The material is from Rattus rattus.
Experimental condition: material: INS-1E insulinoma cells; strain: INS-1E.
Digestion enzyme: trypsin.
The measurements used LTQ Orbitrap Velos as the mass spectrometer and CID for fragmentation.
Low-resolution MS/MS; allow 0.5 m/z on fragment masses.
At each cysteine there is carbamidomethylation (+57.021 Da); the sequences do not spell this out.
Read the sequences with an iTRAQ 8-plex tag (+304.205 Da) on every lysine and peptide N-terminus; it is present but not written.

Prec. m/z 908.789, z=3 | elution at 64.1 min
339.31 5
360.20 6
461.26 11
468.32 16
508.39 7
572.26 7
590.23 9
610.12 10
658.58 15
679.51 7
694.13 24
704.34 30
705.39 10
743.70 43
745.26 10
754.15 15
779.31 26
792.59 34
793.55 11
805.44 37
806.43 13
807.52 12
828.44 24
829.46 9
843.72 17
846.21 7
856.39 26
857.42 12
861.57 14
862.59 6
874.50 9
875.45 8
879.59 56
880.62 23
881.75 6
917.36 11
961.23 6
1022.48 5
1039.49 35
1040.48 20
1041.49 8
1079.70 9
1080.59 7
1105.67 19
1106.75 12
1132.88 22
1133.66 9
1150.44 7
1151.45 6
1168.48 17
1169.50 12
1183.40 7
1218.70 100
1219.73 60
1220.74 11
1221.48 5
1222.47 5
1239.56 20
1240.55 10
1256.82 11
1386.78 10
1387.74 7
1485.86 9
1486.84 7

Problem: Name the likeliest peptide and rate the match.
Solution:
#1 LNFLSPELPAVAEFSTNETM[+15.9949]GH (confidence 90%)
#2 LNFLSPELPAVAEFSTNETMGH[+15.9949] (confidence 5%)

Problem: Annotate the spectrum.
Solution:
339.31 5 none
360.20 6 y3
461.26 11 y4
468.32 16 none
508.39 7 none
572.26 7 y5-H2O
590.23 9 y5
610.12 10 none
658.58 15 b9(2+)
679.51 7 b3
694.13 24 b10(2+)
704.34 30 y6
705.39 10 none
743.70 43 b11(2+)
745.26 10 none
754.15 15 y14(2+)
779.31 26 b12(2+)
792.59 34 b4
793.55 11 b4 isotope
805.44 37 y7
806.43 13 y7 isotope
807.52 12 none
828.44 24 none
829.46 9 none
843.72 17 b13(2+)
846.21 7 none
856.39 26 none
857.42 12 none
861.57 14 b5-H2O
862.59 6 none
874.50 9 none
875.45 8 none
879.59 56 b5
880.62 23 b5 isotope
881.75 6 none
917.36 11 b14(2+)
961.23 6 none
1022.48 5 y9-NH3
1039.49 35 y9
1040.48 20 y9 isotope
1041.49 8 none
1079.70 9 none
1080.59 7 none
1105.67 19 b7
1106.75 12 b7 isotope
1132.88 22 b18(2+)
1133.66 9 none
1150.44 7 y10-H2O
1151.45 6 none
1168.48 17 y10
1169.50 12 y10 isotope
1183.40 7 b19(2+)
1218.70 100 b8
1219.73 60 b8 isotope
1220.74 11 none
1221.48 5 y11-H2O
1222.47 5 y11-NH3
1239.56 20 y11
1240.55 10 y11 isotope
1256.82 11 b20(2+)
1386.78 10 b10
1387.74 7 b10 isotope
1485.86 9 b11
1486.84 7 b11 isotope

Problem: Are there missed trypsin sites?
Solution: None present.

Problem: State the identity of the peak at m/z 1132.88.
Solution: Assignment for m/z 1132.88: b18(2+), i.e. the first 18 residues (LNFLSPELPAVAEFSTNE), charge 2+.

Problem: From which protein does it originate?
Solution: Trifunctional enzyme subunit beta, mitochondrial (Hadhb, Q60587, Rattus norvegicus), residues 205 to 226.

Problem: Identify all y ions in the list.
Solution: y3, y4, y5, y6, y7, y9, y10, y11 and y14.